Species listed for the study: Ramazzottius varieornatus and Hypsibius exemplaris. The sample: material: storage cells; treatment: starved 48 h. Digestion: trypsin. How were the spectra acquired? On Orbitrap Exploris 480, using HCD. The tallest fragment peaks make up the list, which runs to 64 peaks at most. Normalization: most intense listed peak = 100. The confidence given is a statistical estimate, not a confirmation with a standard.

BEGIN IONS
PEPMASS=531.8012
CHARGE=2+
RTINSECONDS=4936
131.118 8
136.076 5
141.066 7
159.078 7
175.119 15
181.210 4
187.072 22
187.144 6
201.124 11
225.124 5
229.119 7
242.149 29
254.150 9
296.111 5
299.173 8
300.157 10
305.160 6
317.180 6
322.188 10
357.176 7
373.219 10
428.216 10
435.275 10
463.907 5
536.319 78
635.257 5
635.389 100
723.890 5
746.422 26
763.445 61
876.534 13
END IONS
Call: ADLQVTIFR, probability 0.99
PTMs: none
Molecular formula: C48H79N13O14
Monoisotopic mass: 1061.5869 Da
Precursor mass error: +0.8 ppm
Backbone bonds with an ion: 7 of 8
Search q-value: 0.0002
Protein's organism: Ramazzottius varieornatus
Order taken from the database: A1-D2
Ion assignments: y1 at 175.119; y2 at 322.188; y3 at 435.275; y4 at 536.319; y5 at 635.389; y6 at 763.445; y7 at 876.534; b2 at 187.072; b3 at 300.157; b4 at 428.216; y2-NH3 at 305.160; y6-NH3 at 746.422; y6-H2O^2 at 373.219; a2 at 159.078; internal VT at 201.124; internal DL at 229.119; internal LQ at 242.149; internal DLQ at 357.176